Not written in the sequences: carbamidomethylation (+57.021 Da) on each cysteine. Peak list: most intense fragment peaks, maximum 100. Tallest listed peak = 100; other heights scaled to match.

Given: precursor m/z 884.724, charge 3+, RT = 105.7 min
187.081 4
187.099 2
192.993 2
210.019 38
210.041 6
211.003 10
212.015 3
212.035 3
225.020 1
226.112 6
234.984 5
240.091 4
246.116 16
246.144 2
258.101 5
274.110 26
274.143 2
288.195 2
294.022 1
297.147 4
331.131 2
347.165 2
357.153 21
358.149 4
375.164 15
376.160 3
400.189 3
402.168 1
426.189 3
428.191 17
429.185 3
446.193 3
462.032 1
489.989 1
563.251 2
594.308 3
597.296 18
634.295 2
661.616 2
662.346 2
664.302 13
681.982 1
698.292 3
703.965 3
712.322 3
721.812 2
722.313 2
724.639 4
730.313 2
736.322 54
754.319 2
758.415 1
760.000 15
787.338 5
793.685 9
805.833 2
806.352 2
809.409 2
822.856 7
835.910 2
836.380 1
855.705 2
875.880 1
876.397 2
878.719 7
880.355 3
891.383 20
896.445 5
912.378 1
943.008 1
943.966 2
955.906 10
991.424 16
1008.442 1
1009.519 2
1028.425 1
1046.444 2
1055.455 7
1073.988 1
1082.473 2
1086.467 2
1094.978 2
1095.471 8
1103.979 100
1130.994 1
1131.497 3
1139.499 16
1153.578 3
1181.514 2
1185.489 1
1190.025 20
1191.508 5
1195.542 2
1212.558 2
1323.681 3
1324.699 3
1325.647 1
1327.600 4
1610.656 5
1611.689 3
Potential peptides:
#1 SWTAPQAEHAMDCVRAEDAYTSR [very high]
Formula: C110H166N34O39S2
Share of listed intensity explained: 54%
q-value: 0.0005
Peptide ends: one end was not made by the enzyme
Interpreted peaks:
mz,ion
597.296,y5
712.322,y6
1327.600,y11
664.302,y11++
721.812,y12++
787.338,y13++
822.856,y14++
891.383,y15++
955.906,y16++
991.424,y17++
1055.455,y18++
1103.979,y19++
1139.499,y20++
760.000,y20+++
1190.025,y21++
793.685,y21+++
855.705,y22+++
375.164,b3
1008.442,b9
1028.425,b18++
1046.444,y18-H2O++
1094.978,y19-H2O++
1095.471,y19-NH3++
1130.994,y20-NH3++
1181.514,y21-NH3++
357.153,b3-H2O
428.191,b4-H2O
347.165,a3
878.719,prec-H2O+++
563.251,int(PQAEH)
634.295,int(PQAEHA)
722.313,y12++ 13C
1131.497,y20-NH3++ 13C

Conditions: Organisms in this study: Homo sapiens and Mus musculus. enzyme=trypsin. Instrument: Q Exactive.